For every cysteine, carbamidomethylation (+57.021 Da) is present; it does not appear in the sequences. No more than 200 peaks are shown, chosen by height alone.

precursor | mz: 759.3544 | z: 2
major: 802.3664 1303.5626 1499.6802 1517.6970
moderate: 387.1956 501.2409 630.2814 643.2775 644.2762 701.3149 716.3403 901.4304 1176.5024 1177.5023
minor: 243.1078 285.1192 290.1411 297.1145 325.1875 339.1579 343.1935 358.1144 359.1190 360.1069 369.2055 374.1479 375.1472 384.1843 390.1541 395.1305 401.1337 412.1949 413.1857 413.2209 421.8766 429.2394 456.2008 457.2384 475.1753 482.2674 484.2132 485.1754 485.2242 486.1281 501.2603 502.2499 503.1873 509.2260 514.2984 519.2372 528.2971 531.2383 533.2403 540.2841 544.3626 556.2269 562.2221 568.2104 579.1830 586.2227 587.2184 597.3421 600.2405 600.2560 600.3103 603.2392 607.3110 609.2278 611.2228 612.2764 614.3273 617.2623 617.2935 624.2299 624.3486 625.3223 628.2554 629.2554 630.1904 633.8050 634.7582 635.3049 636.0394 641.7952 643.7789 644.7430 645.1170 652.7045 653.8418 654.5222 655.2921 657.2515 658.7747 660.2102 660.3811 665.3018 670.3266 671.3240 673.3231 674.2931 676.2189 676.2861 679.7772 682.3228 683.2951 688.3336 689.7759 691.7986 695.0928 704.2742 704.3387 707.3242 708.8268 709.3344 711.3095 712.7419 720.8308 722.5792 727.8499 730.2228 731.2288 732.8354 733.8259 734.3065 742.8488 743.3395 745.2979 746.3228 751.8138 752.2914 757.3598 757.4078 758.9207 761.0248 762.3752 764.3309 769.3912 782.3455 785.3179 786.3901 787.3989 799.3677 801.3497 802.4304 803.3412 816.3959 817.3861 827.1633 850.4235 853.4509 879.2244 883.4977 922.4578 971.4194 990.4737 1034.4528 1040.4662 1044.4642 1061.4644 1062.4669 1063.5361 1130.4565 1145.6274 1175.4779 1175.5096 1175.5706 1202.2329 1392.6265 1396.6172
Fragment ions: 290.14 y2+ +DR; 387.20 y3+ +P; 501.24 y4+ +N; 630.28 y5+ +E; 701.31 y6+ +A; 802.37 y7+ +T; 901.43 y8+ +V; 1061.46 y9+ +C; 531.24 y9++; 1175.51 y10+ +N; 1303.56 y11+ +Q; 708.83 y12++ +L; 343.19 b3+ +TLQ; 457.24 b4+ +N; 617.26 b5+ +C; 716.34 b6+ +V; 817.39 b7+ +T; 484.21 y4-NH3+; 612.28 y5-H2O+; 683.30 y6-H2O+; 643.28 y11-H2O++; 325.19 b3-H2O+; 600.24 b5-NH3+; 799.37 b7-H2O+; 1517.70 precursor+; 243.11 int(QN); 374.15 int(NCV); 643.78 y11-H2O++ isotope; 709.33 y12++ isotope; 1062.47 y9+ isotope
Match: TLQNCVTAENPDR 99%
Modifications: only the fixed ones | Chemical formula: C60H100N20O24S | Precursor mass error: +0.2 ppm | Backbone bonds with an ion: 11 of 12 | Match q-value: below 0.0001 | Protein match: 2-oxoglutarate-dependent ethylene/succinate-forming enzyme (CCNA_00200, A0A0H3C4P2) | Species: Caulobacter vibrioides | Neutral mass: 1516.694 Da

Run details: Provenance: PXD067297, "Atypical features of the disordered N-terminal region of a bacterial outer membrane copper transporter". Taxonomy: Caulobacter vibrioides NA1000. The peptides result from digestion with trypsin. The instrument in this experiment was timsTOF Pro.